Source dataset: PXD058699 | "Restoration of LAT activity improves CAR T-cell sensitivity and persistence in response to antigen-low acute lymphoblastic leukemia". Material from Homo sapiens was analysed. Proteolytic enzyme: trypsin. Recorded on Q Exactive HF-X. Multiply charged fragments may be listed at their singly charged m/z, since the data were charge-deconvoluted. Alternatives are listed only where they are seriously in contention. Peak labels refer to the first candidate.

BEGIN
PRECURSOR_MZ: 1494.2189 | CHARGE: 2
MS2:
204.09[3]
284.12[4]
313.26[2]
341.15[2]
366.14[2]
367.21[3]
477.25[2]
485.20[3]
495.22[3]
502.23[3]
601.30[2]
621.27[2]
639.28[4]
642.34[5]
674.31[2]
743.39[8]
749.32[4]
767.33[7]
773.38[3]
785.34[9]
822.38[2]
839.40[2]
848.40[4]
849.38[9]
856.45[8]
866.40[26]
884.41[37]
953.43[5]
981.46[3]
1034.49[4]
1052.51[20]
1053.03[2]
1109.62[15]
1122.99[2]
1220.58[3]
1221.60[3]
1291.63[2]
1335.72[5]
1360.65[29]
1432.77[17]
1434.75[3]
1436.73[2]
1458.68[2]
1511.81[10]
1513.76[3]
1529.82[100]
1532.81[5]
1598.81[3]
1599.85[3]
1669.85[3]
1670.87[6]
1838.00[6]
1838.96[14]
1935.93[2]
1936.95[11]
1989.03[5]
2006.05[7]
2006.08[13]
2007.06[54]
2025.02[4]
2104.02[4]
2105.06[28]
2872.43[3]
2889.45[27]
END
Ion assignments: no assignments
Assignment: no confident match